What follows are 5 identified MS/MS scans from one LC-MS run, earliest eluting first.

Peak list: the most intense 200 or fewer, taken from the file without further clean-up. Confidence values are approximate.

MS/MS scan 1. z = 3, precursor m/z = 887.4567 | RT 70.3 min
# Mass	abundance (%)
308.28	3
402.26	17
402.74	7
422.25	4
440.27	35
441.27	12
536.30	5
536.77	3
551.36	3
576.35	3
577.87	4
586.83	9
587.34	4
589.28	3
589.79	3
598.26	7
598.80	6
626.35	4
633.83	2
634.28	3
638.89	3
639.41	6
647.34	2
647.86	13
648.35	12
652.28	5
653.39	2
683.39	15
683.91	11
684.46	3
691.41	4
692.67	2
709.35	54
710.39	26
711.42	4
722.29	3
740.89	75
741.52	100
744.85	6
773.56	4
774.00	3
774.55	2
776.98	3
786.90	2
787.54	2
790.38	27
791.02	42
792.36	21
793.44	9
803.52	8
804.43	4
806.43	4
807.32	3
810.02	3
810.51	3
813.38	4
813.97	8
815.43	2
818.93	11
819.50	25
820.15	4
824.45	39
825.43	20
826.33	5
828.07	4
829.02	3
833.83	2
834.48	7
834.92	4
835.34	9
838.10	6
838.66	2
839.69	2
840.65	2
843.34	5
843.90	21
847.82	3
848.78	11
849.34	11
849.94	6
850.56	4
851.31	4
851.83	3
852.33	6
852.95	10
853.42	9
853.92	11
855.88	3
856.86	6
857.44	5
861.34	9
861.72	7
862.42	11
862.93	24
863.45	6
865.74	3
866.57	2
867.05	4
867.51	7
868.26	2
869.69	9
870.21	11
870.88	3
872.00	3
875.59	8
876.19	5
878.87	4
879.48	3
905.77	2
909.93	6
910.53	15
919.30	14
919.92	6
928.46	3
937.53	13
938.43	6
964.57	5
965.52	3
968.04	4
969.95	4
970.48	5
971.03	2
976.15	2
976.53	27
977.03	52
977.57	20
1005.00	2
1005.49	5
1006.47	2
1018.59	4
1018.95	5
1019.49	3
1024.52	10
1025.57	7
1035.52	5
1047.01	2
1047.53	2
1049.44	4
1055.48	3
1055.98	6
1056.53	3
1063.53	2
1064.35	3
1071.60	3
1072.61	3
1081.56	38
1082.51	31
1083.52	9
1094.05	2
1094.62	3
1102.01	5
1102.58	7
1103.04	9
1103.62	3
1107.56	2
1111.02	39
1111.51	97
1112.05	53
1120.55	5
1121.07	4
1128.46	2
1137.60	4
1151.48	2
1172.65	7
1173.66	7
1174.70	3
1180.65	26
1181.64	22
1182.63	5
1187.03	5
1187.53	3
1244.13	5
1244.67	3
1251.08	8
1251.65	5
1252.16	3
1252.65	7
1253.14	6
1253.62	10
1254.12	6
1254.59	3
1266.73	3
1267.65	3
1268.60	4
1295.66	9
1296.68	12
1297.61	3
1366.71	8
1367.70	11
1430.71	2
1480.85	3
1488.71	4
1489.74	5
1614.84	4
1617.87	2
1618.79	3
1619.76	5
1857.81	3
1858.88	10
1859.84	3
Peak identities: b11 2+ = 740.89 | y6 = 709.35 | y7 = 824.45 | y10 = 1081.56 | y10 13C = 1082.51 | b16 2+ = 976.53 | b12 2+ = 790.38 | y6 13C = 710.39 | y11 = 1180.65 | b14 2+ = 862.93 | y11 13C = 1181.64 | y7 13C = 825.43 | b4 2+ = 402.26 | b10 2+ = 683.39 | b15 2+ = 919.30 | y8 = 937.53 | b9 2+ = 647.86 | y13 2+ = 683.91 | b13 2+ = 818.93 | y9 = 1024.52 | y12 = 1295.66 | b14-H2O 2+ = 853.42 | y13 = 1366.71 | b4 = 803.52 | y9 13C = 1025.57 | y8 13C = 938.43 | y5 = 652.28 | b4 13C = 804.43 | y4 = 551.36 | b7 = 1094.62 | b11 = 1480.85 | y5 13C = 653.39
Candidates, best first:
  [+304.2071]-RVQDGSFTVADVGSLN[+0.9840]GTYVNR (prob. 99%)
Matched intensity: 32%

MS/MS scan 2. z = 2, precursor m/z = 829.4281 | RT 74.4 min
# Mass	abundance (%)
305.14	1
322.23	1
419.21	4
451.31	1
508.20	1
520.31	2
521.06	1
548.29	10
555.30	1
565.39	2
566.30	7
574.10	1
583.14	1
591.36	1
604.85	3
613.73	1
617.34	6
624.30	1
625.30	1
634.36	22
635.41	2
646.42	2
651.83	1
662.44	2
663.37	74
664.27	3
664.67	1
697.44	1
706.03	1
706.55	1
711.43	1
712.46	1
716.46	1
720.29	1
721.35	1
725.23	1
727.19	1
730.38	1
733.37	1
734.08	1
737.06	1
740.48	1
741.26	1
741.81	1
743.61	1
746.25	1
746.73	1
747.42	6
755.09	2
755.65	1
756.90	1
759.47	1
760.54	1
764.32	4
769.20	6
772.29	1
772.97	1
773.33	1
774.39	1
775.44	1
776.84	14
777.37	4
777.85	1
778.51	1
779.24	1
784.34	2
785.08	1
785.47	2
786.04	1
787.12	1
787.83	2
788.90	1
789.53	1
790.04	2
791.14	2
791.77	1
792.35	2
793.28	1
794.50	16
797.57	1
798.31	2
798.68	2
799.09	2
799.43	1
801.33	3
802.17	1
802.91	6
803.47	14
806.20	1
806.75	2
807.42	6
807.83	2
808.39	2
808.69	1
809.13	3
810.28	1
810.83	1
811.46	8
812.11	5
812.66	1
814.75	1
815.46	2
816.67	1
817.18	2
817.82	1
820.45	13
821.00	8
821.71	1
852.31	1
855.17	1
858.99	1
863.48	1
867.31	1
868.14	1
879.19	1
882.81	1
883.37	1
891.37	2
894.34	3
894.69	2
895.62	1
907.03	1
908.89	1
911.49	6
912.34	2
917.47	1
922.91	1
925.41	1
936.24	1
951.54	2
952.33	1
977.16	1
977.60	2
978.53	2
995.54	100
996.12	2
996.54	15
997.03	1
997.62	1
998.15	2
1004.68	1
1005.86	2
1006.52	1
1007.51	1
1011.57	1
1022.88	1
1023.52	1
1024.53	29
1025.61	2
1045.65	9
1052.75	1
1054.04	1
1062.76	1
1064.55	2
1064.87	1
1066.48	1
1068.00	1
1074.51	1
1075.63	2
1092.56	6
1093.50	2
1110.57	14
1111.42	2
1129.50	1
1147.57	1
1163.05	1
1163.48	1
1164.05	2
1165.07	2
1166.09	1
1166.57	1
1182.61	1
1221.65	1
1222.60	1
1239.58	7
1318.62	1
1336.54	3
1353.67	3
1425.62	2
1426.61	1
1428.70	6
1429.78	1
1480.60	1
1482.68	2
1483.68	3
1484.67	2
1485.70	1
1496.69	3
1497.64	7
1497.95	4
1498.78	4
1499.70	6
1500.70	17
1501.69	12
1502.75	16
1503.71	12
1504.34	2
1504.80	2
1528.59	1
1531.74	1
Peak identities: y8 = 995.54 | b3 = 663.37 | b6 = 1024.53 | y5 = 634.36 | y9 = 1110.57 | precursor-H2O 2+ = 820.45 | b2 = 548.29 | y10 = 1239.58 | b5 = 911.49 | y5-NH3 = 617.34 | y9-H2O = 1092.56 | b4 = 764.32 | b3 13C = 664.27 | b10 = 1483.68 | b9 = 1336.54 | b5-NH3 = 894.34 | y9 13C = 1111.42 | b5 13C = 912.34 | b10 13C = 1484.67 | b6 13C = 1025.61 | y5 13C = 635.41
Candidates, best first:
  [+304.2071]-NEN[+0.9840]TFLPTNFR (prob. 99%)
Matched intensity: 43%

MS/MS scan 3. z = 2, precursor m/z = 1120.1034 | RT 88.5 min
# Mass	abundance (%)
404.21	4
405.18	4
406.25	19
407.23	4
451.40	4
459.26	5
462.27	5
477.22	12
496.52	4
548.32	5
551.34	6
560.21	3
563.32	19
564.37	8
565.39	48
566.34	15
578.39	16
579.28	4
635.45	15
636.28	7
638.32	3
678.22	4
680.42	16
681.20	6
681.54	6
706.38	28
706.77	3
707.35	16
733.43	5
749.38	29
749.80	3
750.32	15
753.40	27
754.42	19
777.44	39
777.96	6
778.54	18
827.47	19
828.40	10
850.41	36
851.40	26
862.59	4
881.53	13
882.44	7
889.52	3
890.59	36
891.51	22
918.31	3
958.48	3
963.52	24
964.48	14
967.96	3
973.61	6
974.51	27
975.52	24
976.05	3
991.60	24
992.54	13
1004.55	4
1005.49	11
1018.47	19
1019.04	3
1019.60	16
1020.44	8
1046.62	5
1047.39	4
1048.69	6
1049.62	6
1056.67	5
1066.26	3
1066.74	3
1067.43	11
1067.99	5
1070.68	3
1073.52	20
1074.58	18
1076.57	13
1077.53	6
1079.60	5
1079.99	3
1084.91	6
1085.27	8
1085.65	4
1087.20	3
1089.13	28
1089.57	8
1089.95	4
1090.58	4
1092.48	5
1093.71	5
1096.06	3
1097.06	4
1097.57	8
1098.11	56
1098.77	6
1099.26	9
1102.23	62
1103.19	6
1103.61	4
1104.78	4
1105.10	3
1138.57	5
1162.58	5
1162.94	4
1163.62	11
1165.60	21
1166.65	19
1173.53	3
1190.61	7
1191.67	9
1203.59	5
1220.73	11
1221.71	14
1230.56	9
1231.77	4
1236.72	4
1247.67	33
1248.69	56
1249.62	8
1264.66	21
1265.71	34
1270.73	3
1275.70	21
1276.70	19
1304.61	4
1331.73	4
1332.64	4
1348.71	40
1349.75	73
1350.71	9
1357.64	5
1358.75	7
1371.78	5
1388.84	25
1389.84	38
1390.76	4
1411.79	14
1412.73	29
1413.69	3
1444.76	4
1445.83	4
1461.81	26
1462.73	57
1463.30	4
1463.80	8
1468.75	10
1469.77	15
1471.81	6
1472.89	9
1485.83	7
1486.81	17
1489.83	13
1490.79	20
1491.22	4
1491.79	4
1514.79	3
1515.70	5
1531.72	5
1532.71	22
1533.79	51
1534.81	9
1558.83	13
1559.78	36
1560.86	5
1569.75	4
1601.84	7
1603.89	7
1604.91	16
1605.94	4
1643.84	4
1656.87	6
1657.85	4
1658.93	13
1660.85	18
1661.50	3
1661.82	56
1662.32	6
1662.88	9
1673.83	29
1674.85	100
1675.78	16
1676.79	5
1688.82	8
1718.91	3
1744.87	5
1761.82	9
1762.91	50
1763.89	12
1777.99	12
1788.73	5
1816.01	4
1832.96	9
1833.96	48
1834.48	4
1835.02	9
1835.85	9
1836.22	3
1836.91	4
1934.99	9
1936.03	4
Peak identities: y12 = 1349.75 | y13 = 1462.73 | y11 = 1248.69 | y16 = 1661.82 | y14 = 1533.79 | y17 = 1762.91 | y18 = 1833.96 | b6 = 777.44 | b12 = 1389.84 | y7 = 850.41 | b7 = 890.59 | y6 = 749.38 | b5 = 706.38 | y8 = 963.52 | b8 = 991.60 | b7 13C = 891.51 | b13 = 1490.79 | b1 = 406.25 | y5 = 563.32 | y15 = 1604.91 | b3 = 578.39 | b4 = 635.45 | y8 13C = 964.48 | b14-H2O = 1658.93 | b8 13C = 992.54 | y9 = 1076.57 | b2 = 477.22 | y17 13C = 1763.89 | b15 = 1777.99 | b10 = 1163.62 | y12 13C = 1350.71 | y14 13C = 1534.81 | y10 = 1191.67 | b13-H2O = 1472.89 | y11 13C = 1249.62 | y5 13C = 564.37 | b4 13C = 636.28 | b8-H2O = 973.61 | b9 = 1048.69 | y9 13C = 1077.53 | b12-H2O = 1371.78 | y4 = 462.27 | b2-H2O = 459.26 | y14-H2O = 1515.70 | y17-H2O = 1744.87 | y13-NH3 = 1445.83 | y13-H2O = 1444.76 | a7 = 862.59 | y12-H2O = 1331.73 | y18-H2O = 1816.01 | b12 13C = 1390.76 | y3 = 405.18 | y15 13C = 1605.94 | b1 13C = 407.23 | y16-H2O = 1643.84 | b3 13C = 579.28 | y10-H2O = 1173.53
Candidates, best first:
  [+304.2071]-TATGAALTGN[+0.9840]LLTWTGTER (prob. 85%)
Matched intensity: 39%

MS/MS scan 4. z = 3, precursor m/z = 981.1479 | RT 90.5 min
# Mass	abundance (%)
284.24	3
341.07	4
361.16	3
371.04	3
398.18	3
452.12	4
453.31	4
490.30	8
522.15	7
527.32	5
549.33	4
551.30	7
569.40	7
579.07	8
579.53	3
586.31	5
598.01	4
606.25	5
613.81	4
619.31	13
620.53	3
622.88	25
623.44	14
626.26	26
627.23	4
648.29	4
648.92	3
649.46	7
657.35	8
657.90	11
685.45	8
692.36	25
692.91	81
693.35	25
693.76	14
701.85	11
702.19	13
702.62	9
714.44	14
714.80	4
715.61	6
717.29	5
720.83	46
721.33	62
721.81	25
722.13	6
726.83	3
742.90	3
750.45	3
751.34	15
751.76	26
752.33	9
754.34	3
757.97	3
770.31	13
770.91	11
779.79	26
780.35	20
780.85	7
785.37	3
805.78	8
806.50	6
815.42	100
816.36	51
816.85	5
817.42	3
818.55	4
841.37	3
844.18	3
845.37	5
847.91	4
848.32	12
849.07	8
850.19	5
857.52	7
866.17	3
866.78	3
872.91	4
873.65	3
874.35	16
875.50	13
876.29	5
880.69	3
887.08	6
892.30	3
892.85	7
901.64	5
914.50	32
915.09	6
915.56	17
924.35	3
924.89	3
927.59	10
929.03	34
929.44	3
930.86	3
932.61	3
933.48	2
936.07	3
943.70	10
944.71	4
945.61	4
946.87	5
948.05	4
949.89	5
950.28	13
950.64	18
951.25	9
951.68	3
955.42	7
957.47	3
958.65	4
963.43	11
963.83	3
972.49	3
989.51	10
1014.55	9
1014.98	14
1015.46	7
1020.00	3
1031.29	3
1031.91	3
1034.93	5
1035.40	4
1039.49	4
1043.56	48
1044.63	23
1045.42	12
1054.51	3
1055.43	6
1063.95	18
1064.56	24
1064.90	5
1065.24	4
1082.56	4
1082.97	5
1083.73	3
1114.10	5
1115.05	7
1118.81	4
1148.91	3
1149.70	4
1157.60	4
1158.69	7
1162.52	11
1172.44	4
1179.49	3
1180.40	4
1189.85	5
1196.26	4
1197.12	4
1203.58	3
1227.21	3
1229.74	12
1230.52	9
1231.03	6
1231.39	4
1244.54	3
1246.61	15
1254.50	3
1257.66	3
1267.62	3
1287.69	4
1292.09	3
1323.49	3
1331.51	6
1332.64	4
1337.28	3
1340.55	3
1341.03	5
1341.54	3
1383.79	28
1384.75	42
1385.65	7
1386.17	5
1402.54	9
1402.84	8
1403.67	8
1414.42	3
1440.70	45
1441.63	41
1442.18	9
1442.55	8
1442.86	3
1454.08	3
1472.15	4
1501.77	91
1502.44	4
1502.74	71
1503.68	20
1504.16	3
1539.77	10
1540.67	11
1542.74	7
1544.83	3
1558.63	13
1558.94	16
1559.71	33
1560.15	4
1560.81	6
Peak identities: y7 = 815.42 | b11 = 1501.77 | y13 2+ = 721.33 | y7 13C = 816.36 | y9 = 1043.56 | y13 = 1440.70 | y13 13C = 1441.63 | y8 = 914.50 | y12 = 1383.79 | b12 2+ = 779.79 | y12 2+ = 692.36 | y9 13C = 1044.63 | y18 2+ = 950.64 | b17 2+ = 1063.95 | b4 = 874.35 | b3 = 714.44 | y5 = 619.31 | y14 2+ = 770.31 | b12 = 1558.63 | y10 = 1229.74 | y14 = 1539.77 | b16 2+ or a6 = 1014.55 | b10 = 1402.54 | y4 = 490.30 | b2 = 551.30 | b7 = 1157.60 | y3 = 361.16 | b8 = 1244.54
Candidates, best first:
  [+304.2071]-FVYC[+57.0215]PADSSAVGPGWEVPVEEVSR (prob. 99%)
Matched intensity: 35%

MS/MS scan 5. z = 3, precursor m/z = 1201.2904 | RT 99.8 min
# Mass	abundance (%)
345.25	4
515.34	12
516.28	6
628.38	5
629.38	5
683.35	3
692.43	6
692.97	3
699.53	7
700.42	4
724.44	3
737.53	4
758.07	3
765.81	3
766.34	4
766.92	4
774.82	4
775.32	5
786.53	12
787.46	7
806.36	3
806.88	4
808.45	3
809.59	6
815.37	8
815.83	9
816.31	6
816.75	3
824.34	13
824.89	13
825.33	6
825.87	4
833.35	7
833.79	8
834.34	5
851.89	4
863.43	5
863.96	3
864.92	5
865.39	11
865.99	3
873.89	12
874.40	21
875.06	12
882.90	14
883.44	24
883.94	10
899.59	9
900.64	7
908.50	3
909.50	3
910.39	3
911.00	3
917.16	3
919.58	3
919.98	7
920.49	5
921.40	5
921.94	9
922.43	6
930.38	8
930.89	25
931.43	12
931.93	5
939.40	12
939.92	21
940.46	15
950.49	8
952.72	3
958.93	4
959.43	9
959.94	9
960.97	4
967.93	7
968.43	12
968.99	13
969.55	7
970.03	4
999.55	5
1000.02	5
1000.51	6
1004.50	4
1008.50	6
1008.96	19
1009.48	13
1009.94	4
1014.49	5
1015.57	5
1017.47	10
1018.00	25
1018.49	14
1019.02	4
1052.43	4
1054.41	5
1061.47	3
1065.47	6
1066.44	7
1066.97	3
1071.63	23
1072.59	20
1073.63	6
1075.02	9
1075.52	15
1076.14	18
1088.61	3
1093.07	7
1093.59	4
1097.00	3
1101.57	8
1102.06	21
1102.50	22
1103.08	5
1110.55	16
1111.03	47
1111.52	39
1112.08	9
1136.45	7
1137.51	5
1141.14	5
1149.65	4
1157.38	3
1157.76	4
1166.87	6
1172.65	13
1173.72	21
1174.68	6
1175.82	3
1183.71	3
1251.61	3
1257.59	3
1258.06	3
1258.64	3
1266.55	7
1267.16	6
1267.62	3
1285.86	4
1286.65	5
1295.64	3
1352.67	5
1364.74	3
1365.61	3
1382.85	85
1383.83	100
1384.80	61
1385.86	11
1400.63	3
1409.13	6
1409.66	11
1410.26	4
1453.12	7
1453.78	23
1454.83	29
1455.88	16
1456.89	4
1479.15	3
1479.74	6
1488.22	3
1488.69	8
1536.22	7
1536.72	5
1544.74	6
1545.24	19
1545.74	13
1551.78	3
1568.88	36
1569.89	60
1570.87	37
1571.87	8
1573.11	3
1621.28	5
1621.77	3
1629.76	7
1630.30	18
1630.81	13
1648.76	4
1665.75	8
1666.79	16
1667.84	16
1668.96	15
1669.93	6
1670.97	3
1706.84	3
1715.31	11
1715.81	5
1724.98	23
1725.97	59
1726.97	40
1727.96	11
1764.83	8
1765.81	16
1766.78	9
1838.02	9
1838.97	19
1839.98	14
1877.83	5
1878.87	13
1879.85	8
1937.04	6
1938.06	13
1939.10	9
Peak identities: y14 = 1382.85 | y16 = 1568.88 | b19 2+ = 1018.00 | y11 = 1071.63 | y18 = 1724.98 | y15 = 1453.78 | y11 13C = 1072.59 | b21 2+ = 1110.55 | y21 2+ = 1018.49 | b16 2+ = 882.90 | y20 2+ = 968.99 | y12 = 1172.65 | y8 = 786.53 | y5 = 515.34 | b17 2+ = 939.40 | b18 2+ = 968.43 | b20 2+ = 1075.02 | y19 = 1838.02 | y9 = 899.59 | b16 = 1764.83 | b15 = 1665.75 | b6 = 950.49 | b8 = 1136.45 | y7 = 699.53 | y8 13C = 787.46 | b7 = 1065.47 | y20 = 1937.04 | b8 13C = 1137.51 | y6 = 628.38 | b17 = 1877.83 | y3 = 345.25 | y19 2+ = 919.58
Candidates, best first:
  DDDK[+304.2071]GDDAGGGGTTVVIGVDAPLTGDLSALGLGIR (prob. 99%)
Matched intensity: 22%

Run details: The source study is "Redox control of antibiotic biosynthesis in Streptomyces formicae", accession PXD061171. Biological source: Streptomyces formicae. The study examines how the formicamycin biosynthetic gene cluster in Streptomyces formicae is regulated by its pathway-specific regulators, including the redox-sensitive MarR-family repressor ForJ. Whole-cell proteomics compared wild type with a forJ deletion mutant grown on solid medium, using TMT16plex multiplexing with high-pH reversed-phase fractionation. The sample: material: whole-cell biomass; medium: SFM agar; time: 5 days growth. Proteins were proteolysed with trypsin. Note that the data were acquired on Orbitrap Eclipse with CID fragmentation. Fragment m/z values are accurate only to about 0.5.